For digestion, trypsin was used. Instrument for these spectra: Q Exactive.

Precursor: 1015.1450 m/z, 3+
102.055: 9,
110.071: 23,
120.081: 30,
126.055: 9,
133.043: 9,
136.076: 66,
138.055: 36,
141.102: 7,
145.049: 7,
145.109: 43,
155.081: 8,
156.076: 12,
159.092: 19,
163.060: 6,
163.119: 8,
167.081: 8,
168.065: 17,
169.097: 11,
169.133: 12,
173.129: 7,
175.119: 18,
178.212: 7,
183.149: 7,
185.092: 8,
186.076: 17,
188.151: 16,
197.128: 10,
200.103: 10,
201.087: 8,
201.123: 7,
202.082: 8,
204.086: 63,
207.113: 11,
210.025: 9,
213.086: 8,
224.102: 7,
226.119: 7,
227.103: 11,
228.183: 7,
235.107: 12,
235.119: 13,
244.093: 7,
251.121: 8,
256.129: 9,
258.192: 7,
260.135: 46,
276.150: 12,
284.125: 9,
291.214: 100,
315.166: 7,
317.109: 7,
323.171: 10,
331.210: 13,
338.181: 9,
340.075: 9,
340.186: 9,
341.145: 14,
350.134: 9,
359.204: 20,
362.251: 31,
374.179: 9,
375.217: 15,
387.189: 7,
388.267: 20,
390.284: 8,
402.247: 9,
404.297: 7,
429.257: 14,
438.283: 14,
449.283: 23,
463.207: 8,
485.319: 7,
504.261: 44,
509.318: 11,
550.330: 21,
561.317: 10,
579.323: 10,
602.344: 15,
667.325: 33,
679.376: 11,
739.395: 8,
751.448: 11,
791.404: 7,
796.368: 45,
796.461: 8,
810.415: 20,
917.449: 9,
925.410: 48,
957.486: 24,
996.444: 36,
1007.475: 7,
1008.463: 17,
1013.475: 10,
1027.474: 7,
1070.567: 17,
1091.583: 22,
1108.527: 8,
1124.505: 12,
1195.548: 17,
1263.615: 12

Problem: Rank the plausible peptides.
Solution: (+144.10)-MVEYEEAQAYADDNSLLFMETSAK(+144.10)
Match confidence: very high

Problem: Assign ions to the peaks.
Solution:
291.214 y_1
136.076 imm(Y)
925.410 b_6
796.368 b_5
504.261 b_3
145.109 cleaved tag
996.444 b_7
667.325 b_4
362.251 y_2
120.081 imm(F)
957.486 y_7
449.283 y_3
550.330 y_4
810.415 y_6
1070.567 y_8
1195.548 b_9
375.217 b_2
1124.505 b_8
276.150 b_1
679.376 y_5
340.186 y_5(2+)
350.134 int YAD
102.055 imm(E)
315.166 int NSL
317.109 int DNS